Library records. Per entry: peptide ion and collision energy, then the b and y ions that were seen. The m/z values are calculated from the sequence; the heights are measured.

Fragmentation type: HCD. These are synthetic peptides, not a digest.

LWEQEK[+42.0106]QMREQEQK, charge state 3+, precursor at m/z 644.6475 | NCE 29
147.113  4 = y1
275.171  5 = y2
300.171  23 = b2
404.214  1 = y3
409.212  1 = y6^2
429.213  2 = b3
474.732  1 = y7^2
532.273  2 = y4
538.761  2 = y8^2
623.814  6 = y9^2
661.315  1 = y5
688.335  12 = y10^2
752.365  26 = y11^2
816.886  100 = y12^2
909.926  24 = y13^2
948.457  2 = y7
1076.515  1 = y8
1375.663  1 = y10

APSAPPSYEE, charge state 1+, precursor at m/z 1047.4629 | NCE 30
169.097  3 = b2
256.129  4 = b3
327.166  4 = b4
424.219  4 = b5
608.304  3 = b7
624.251  7 = y5
721.304  100 = y6
771.367  3 = b8
792.341  3 = y7
900.410  2 = b9
976.426  2 = y9

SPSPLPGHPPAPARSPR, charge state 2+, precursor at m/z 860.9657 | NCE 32
175.119  25 = y1
620.339  75 = y12^2
725.407  75 = y14^2
768.923  75 = y15^2
773.394  50 = b8
948.537  100 = y9

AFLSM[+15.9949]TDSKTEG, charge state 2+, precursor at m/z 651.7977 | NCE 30
205.082  3 = y2
219.113  100 = b2
306.130  7 = y3
332.197  21 = b3
419.229  7 = b4
434.225  11 = y4
442.687  8 = y8^2
486.203  8 = y9^2
521.257  17 = y5
542.745  8 = y10^2
616.279  5 = y11^2
636.284  12 = y6
737.331  30 = y7
782.339  2 = b7
884.367  18 = y8
971.399  62 = y9
997.466  3 = b9
1084.483  20 = y10
1098.514  4 = b10

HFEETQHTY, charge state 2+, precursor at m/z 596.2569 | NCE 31
182.081  10 = y1
283.129  27 = y2
285.135  67 = b2
420.188  28 = y3
455.196  47 = b7^2
505.720  53 = b8^2
644.267  12 = b5
772.326  100 = b6
907.379  28 = y7
909.385  11 = b7
1054.448  44 = y8

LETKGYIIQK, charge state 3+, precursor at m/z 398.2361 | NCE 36
147.113  100 = y1
243.134  40 = b2
275.171  89 = y2
344.182  4 = b3
388.255  96 = y3
425.263  17 = y7^2
472.277  4 = b4
501.340  28 = y4
529.298  13 = b5
692.361  26 = b6
721.424  79 = y6
805.445  6 = b7
849.519  13 = y7

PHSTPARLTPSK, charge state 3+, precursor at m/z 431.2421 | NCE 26
147.113  15 = y1
234.145  4 = y2
235.119  68 = b2
322.151  2 = b3
331.198  13 = y3
374.198  1 = b7^2
423.199  2 = b4
430.741  1 = b8^2
432.245  2 = y4
435.264  33 = y8^2
481.264  16 = b9^2
485.788  12 = y9^2
529.304  100 = y10^2
545.329  1 = y5
573.307  15 = b11^2
597.833  53 = y11^2
869.520  16 = y8
961.521  2 = b9
970.568  5 = y9
1057.600  4 = y10

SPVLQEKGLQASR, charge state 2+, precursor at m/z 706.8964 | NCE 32
175.119  16 = y1
185.092  29 = b2
262.151  5 = y2
284.160  65 = b3
333.188  5 = y3
397.245  23 = b4
461.247  13 = y4
525.303  13 = b5
565.320  47 = y10^2
614.854  6 = y11^2
631.352  51 = y6
654.346  14 = b6
663.380  27 = y12^2
759.447  49 = y7
888.490  73 = y8
1016.548  100 = y9
1129.632  73 = y10
1228.701  24 = y11

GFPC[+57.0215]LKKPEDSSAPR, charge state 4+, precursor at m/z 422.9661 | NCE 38
175.119  20 = y1
205.097  9 = b2
272.172  35 = y2
343.209  9 = y3
429.701  11 = y8^2
430.241  15 = y4
463.238  3 = y12^3
493.749  9 = y9^2
495.589  5 = y13^3
517.273  53 = y5
557.796  3 = y10^2
614.338  4 = y11^2
632.300  34 = y6
694.354  10 = y12^2
761.342  19 = y7
858.395  100 = y8
986.490  16 = y9
1114.585  6 = y10

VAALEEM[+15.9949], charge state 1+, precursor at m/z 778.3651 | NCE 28
166.053  44 = y1
242.150  11 = b3
295.096  74 = y2
484.277  69 = b5
537.222  17 = y4
608.260  11 = y5
613.319  100 = b6

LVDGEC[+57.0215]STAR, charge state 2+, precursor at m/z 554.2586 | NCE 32
175.119  3 = y1
213.160  17 = b2
246.156  1 = y2
328.187  3 = b3
347.204  2 = y3
434.236  5 = y4
497.717  1 = y9^2
594.266  15 = y5
723.309  4 = y6
780.331  26 = y7
895.357  100 = y8
994.426  10 = y9

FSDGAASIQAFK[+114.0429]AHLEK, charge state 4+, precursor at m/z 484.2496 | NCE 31
147.113  43 = y1
235.108  20 = b2
276.155  25 = y2
299.171  4 = y5^2
350.135  8 = b3
389.239  31 = y3
395.884  2 = y9^3
407.156  7 = b4
420.240  18 = y6^2
433.579  4 = y10^3
478.193  24 = b5
493.775  60 = y7^2
526.298  39 = y4
529.293  100 = y8^2
549.230  21 = b6
567.297  14 = y15^3
593.322  44 = y9^2
597.336  64 = y5
636.262  31 = b7
649.864  15 = y10^2
693.380  25 = y11^2
728.899  15 = y12^2
749.346  2 = b8
764.418  6 = y13^2
792.928  8 = y14^2
839.473  30 = y6
850.442  3 = y15^2
986.542  25 = y7
1057.579  20 = y8
1185.637  5 = y9

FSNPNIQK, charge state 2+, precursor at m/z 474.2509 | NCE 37
147.113  21 = y1
235.108  27 = b2
275.171  33 = y2
300.179  17 = y5^2
349.151  3 = b3
388.255  34 = y3
446.203  2 = b4
502.298  19 = y4
560.246  1 = b5
599.351  100 = y5
713.394  19 = y6
800.426  22 = y7

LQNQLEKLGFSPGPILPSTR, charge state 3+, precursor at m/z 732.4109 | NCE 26
175.119  2 = y1
230.629  2 = y4^2
242.150  31 = b2
356.193  9 = b3
363.199  2 = y3
392.240  36 = y7^2
420.751  5 = y8^2
460.251  45 = y4
469.277  100 = y9^2
484.251  9 = b4
512.793  25 = y10^2
573.336  23 = y5
586.327  2 = y11^2
597.336  8 = b5
629.843  7 = b11^2
671.380  2 = y13^2
678.370  4 = b12^2
686.420  6 = y6
706.880  3 = b13^2
726.378  20 = b6
735.427  7 = y14^2
783.472  32 = y7
799.949  10 = y15^2
840.494  28 = y8
854.473  5 = b7
856.491  14 = y16^2
920.520  7 = y17^2
937.547  64 = y9
967.557  8 = b8
977.541  50 = y18^2
1024.579  21 = y10
1171.647  14 = y11
1228.668  8 = y12
1258.679  26 = b11
1341.753  2 = y13
1412.753  2 = b13